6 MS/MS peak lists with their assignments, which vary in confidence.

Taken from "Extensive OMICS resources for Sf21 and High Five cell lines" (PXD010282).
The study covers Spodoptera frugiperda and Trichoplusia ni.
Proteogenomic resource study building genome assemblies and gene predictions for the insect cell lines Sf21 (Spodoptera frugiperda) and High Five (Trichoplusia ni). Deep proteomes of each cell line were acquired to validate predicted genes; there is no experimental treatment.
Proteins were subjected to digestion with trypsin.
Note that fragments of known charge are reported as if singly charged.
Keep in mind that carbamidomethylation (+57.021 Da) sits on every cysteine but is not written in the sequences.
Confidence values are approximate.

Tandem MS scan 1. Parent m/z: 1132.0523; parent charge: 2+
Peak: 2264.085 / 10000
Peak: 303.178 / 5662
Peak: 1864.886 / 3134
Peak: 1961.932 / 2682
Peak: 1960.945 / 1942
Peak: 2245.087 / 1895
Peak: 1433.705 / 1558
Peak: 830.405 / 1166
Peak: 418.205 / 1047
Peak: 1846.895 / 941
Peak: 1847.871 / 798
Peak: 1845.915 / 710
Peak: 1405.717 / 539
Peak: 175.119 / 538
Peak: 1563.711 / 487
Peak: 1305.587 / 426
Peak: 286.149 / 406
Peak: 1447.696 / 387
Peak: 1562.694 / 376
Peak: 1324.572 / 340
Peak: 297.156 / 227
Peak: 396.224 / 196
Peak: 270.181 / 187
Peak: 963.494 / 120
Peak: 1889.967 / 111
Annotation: 175.12 [y1]; 270.18 [b3]; 286.15 [y2-NH3]; 297.16 [internal PAQ]; 303.18 [y2]; 396.22 [internal PAQV]; 418.21 [y3]; 830.41 [y7]; 963.49 [b9]; 1405.72 [a13]; 1433.71 [b13]; 1447.70 [y12]; 1845.92 [b17]; 1960.95 [b18]
Proposed sequence: GVLEPAQVFPFPEPLSDDQR and a sodium ion in place of a proton (+21.982 Da), position not fixed by the fragments
Confidence: 0.40
Not ruled out: other (0.60)

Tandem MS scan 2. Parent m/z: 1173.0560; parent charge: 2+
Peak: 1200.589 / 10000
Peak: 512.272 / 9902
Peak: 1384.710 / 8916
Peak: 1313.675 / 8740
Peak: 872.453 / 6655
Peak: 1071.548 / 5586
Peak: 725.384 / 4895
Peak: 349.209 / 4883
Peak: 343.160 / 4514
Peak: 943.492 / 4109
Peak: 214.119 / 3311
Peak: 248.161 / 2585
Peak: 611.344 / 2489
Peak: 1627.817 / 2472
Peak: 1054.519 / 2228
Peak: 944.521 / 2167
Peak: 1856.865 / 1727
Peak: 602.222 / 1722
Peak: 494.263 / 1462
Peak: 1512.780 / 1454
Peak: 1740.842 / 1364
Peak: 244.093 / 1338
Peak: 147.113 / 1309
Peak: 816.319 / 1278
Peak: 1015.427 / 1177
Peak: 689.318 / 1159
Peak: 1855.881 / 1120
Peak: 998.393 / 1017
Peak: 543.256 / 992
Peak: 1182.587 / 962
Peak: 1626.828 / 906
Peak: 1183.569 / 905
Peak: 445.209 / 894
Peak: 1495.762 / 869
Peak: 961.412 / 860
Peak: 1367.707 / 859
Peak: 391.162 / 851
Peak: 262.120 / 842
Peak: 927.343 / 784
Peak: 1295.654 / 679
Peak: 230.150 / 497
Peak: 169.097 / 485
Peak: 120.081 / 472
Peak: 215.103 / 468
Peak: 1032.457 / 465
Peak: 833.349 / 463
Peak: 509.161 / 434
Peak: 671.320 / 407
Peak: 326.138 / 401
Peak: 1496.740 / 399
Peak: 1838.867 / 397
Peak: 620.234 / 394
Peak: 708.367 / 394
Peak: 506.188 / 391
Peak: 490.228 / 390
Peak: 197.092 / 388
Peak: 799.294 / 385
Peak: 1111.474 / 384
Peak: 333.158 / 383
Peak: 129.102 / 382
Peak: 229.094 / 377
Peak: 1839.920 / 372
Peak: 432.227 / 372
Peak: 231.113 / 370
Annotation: 120.08 [imm. F]; 129.10 [y1-H2O]; 147.11 [y1]; 197.09 [b2-NH3]; 214.12 [b2]; 229.09 [internal NN]; 230.15 [y2-H2O]; 244.09 [internal NE]; 248.16 [y2]; 262.12 [internal FN]; 326.14 [b3-NH3]; 333.16 [internal AFN]; 343.16 [b3]; 349.21 [y3]; 391.16 [internal NEF]; 432.23 [internal AFNV]; 490.23 [b4]; 494.26 [y4-H2O]; 506.19 [internal NEFN[Deamidated]]; 512.27 [y4]; 611.34 [y5]; 708.37 [y6-NH3]; 725.38 [y6]; 816.32 [b7-NH3]; 833.35 [b7]; 872.45 [y7]; 943.49 [y8]; 961.41 [b8]; 1015.43 [b9-NH3]; 1054.52 [y9-NH3]; 1071.55 [y9]; 1182.59 [y10-H2O]; 1183.57 [y10-NH3]; 1200.59 [y10]; 1295.65 [y11-H2O]; 1313.68 [y11]; 1384.71 [y12]; 1495.76 [y13-NH3]; 1512.78 [y13]; 1626.83 [y14]; 1740.84 [y15]; 1838.87 [y16-NH3]; 1855.88 [y16]
Proposed sequence: VNEFN[Deamidated]NNQALEQAFNVYTTK
Confidence: 0.90
Not ruled out: VNEFNNN[Deamidated]QALEQAFNVYTTK (0.05)
Modifications: deamidation on N5; Source protein: Atlastin-like isoform X1 (LOC113501762, A0A7E5WDP5)

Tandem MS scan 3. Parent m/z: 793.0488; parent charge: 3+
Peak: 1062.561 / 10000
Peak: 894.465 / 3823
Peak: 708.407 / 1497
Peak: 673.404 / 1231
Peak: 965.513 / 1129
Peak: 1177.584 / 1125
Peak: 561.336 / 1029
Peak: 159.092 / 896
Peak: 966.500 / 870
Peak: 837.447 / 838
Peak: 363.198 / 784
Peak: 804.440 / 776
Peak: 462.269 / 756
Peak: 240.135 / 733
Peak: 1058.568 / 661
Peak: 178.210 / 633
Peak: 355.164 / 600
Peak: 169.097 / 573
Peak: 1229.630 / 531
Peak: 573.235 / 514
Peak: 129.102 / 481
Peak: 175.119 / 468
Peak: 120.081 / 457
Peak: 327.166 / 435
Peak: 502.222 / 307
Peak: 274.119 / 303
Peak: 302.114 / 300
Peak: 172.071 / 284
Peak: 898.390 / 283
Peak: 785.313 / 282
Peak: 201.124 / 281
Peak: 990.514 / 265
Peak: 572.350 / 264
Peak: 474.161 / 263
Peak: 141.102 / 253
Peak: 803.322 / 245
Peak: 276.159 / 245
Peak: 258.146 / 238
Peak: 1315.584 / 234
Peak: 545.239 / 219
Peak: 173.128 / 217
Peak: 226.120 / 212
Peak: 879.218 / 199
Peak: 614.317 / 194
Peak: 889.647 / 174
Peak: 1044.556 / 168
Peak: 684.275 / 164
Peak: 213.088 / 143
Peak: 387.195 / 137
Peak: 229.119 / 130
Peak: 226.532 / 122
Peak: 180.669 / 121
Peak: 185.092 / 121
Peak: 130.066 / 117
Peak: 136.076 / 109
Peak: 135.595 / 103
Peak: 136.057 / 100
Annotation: 120.08 [imm. F]; 141.10 [internal PA-CO]; 159.09 [imm. W]; 169.10 [internal PA]; 172.07 [internal GN]; 175.12 [y1]; 185.09 [internal DP-CO]; 201.12 [internal VE-CO]; 213.09 [internal DP]; 226.12 [internal PAG]; 229.12 [internal VE]; 274.12 [a2]; 302.11 [b2]; 355.16 [internal PAGE]; 363.20 [y3]; 462.27 [y4]; 474.16 [b4]; 545.24 [a5]; 561.34 [y5]; 573.24 [b5]; 684.28 [b6-H2O]; 708.41 [y6]; 785.31 [b7-H2O]; 803.32 [b7]; 837.45 [y7]; 894.47 [y8]; 898.39 [b8-H2O]; 965.51 [y9]; 1044.56 [y10-H2O]; 1062.56 [y10]; 1177.58 [y11]; 1315.58 [b12]
Proposed sequence: N[Deamidated]WGDVETLGNLDPAGEFVVSTR
Confidence: 0.98
Not ruled out: none
Modifications: deamidation on N1

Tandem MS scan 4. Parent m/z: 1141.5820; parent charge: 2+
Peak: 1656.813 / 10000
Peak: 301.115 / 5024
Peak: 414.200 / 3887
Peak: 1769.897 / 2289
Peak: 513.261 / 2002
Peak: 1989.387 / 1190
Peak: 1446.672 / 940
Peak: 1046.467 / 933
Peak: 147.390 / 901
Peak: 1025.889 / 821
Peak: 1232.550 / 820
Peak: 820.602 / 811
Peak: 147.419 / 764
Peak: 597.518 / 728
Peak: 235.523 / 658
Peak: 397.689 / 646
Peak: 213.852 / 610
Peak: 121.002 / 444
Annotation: 301.12 [b3]; 414.20 [b4]; 513.26 [b5]; 1046.47 [y9]; 1232.55 [y11]; 1446.67 [y13]; 1656.81 [y15]; 1769.90 [y16]
Proposed sequence: DNALVLPILTADSTAYSYNP[Oxidation]K
Confidence: 0.35
Not ruled out: other (0.65)

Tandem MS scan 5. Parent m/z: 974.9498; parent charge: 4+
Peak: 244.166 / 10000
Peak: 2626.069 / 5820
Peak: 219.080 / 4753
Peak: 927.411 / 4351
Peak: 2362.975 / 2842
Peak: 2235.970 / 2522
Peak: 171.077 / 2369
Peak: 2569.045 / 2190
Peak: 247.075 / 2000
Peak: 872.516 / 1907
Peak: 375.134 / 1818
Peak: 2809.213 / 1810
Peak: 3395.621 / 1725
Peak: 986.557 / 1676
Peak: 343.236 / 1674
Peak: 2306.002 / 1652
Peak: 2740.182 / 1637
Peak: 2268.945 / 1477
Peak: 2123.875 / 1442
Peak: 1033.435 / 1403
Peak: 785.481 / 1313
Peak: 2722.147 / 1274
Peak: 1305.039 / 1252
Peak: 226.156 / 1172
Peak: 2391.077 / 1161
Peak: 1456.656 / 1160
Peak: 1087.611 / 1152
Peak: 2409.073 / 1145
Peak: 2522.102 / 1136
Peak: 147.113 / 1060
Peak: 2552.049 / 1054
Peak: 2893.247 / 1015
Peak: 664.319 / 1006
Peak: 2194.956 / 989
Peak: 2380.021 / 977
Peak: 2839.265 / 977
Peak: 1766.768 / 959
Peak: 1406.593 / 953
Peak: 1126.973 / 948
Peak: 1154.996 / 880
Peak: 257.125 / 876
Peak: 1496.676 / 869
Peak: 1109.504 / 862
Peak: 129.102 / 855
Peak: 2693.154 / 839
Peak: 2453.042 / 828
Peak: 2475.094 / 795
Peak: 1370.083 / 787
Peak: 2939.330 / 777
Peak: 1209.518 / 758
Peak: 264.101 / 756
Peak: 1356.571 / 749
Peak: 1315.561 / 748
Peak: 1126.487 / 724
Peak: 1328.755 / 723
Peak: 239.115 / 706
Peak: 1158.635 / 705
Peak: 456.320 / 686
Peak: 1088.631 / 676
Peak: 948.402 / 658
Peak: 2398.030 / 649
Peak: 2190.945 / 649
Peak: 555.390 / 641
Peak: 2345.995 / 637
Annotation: 129.10 [y1-H2O]; 147.11 [y1]; 219.08 [a2]; 226.16 [y2-H2O]; 244.17 [y2]; 247.08 [b2]; 257.13 [internal QQ]; 343.24 [y3]; 375.13 [b3]; 456.32 [y4]; 555.39 [y5]; 785.48 [y7]; 872.52 [y8]; 927.41 [b9]; 986.56 [y9]; 1087.61 [y10]; 1158.64 [y11]; 1305.04 [b25-NH3^2]; 1328.76 [y13]; 1370.08 [b26^2]; 1496.68 [b14]; 2268.95 [b21]; 2552.05 [b24-NH3]; 2569.05 [b24]; 2626.07 [b25]; 2722.15 [b26-NH3]; 2893.25 [b28-H2O]
Proposed sequence: DMQQGGGPRPPPYDDNYAGHDQGN[Deamidated]GLATNSTEVLVPK
Confidence: 0.70
Not ruled out: DMQQGGGPRPPPYDDN[Deamidated]YAGHDQGNGLATNSTEVLVPK (0.10); other (0.20)

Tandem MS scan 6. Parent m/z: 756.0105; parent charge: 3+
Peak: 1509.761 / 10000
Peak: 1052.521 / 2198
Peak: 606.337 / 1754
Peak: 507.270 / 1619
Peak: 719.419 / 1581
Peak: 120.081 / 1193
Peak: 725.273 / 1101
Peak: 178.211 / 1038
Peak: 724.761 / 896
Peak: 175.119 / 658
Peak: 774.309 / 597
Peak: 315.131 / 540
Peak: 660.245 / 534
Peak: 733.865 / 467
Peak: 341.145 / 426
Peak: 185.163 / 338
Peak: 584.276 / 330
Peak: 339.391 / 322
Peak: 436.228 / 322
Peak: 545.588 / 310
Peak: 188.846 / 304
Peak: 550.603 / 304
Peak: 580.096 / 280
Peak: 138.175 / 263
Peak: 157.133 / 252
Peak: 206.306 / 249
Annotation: 120.08 [imm. F]; 175.12 [y1]; 436.23 [y4]; 507.27 [y5]; 606.34 [y6]; 660.25 [b11^2]; 719.42 [y7]; 724.76 [b12^2]; 774.31 [b13^2]
Proposed sequence: DGCLNHIEENDEVLVAGFGR and a sodium ion in place of a proton (+21.982 Da), position not fixed by the fragments
Confidence: 0.40
Not ruled out: other (0.60)